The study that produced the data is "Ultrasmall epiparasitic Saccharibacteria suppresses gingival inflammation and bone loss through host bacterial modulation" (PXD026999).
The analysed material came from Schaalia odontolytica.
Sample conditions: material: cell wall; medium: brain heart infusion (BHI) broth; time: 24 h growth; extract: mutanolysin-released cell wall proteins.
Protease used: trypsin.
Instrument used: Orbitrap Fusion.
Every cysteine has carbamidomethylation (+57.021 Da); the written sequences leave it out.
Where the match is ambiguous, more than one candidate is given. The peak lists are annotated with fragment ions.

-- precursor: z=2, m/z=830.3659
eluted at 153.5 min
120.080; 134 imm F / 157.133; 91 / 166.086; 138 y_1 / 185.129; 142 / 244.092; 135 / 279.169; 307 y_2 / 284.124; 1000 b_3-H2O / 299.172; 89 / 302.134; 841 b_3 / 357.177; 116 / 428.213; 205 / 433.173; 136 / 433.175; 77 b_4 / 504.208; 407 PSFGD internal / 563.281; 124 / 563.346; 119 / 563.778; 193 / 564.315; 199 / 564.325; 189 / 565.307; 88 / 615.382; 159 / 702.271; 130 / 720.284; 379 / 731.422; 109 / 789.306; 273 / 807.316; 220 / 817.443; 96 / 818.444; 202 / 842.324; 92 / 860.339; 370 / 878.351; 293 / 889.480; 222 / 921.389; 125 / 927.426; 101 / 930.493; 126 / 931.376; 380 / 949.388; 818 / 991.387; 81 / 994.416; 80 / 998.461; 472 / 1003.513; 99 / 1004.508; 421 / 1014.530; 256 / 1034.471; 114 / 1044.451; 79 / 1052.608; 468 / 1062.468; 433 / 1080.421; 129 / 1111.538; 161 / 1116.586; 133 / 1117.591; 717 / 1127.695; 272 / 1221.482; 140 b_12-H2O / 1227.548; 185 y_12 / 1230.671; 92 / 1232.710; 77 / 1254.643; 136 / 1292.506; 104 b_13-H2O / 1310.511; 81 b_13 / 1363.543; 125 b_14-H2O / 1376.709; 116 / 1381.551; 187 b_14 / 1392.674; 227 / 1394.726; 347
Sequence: DSVMPSFGDSESAAIF [high, 90%]
Formula: C72H106N16O27S | Theoretical neutral mass: 1658.7134 Da | Share of listed intensity explained: 26% | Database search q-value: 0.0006 | Protein: DNA-directed RNA polymerase subunit alpha (rpoA, A0A2I1I1N7) | Residues: 310-325